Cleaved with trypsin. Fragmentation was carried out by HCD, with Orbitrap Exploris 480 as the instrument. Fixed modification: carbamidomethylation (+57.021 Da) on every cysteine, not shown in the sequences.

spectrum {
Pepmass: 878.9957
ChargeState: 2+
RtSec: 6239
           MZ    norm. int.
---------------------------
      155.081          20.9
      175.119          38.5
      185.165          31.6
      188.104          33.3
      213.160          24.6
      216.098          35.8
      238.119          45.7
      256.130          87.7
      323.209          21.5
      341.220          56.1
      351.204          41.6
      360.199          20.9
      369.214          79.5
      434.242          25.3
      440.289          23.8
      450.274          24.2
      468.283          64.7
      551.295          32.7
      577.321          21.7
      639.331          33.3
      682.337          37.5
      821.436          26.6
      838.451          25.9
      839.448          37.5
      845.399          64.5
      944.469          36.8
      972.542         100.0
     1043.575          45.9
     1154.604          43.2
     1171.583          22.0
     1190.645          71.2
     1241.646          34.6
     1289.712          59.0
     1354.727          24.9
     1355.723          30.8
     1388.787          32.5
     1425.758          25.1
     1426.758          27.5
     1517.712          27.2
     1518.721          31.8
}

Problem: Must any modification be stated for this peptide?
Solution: No modification to report.

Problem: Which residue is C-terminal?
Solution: It is lysine (K).

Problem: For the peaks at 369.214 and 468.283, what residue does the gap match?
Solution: The spacing of 99.069 matches valine (V), whose residue mass is 99.068.

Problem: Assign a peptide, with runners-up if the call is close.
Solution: PGTIVVFAPANITTEVK
Estimated confidence: confident, 99%
Next best: n/a

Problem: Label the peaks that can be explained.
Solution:
y_5	577.321
y_9	972.542
y_10	1043.575
y_11	1190.645
y_12	1289.712
y_13	1388.787
b_2	155.081
b_3	256.130
b_4	369.214
b_5	468.283
b_3-H2O	238.119
b_4-H2O	351.204
b_5-H2O	450.274
a_4	341.220
a_5	440.289
internal IV-CO	185.165
internal IV	213.160

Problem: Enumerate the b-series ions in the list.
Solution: b2, b3, b4 and b5.